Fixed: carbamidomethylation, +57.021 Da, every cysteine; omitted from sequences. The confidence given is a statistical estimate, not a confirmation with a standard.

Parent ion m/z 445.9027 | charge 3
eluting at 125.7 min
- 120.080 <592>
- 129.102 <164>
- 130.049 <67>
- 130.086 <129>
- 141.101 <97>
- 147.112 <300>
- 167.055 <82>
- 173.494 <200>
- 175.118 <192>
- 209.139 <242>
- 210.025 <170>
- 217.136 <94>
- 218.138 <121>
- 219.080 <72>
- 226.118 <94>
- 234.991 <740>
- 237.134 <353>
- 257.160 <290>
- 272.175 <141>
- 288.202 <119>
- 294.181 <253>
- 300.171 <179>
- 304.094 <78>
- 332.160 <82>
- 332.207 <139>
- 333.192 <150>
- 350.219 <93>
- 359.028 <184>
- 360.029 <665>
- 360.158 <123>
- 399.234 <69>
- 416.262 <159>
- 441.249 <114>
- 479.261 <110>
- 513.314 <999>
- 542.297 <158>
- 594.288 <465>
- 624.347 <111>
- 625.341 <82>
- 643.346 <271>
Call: HVLEDVTTFFK
Assignment confidence: 99%
Also possible: nothing close
Mods: none
Molecular formula: C63H94N14O18
Mass error: -0.6 ppm
Intensity explained: 39%
Cleavages seen: 9 of 10
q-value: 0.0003
Neutral mass: 1334.686 Da
Annotated peaks:
* 147.112 = y1
* 294.181 = y2
* 441.249 = y3
* 542.297 = y4
* 643.346 = y5
* 237.134 = b2
* 350.219 = b3
* 479.261 = b4
* 594.288 = b5
* 129.102 = y1-H2O
* 130.086 = y1-NH3
* 332.207 = b3-H2O
* 209.139 = a2
* 120.080 = imm(F)

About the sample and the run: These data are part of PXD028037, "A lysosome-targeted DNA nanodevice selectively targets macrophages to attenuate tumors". The sample was taken from Mus musculus. Enzymatic digestion was performed using trypsin. Fragmentation was carried out by HCD, with Orbitrap Fusion Lumos as the instrument.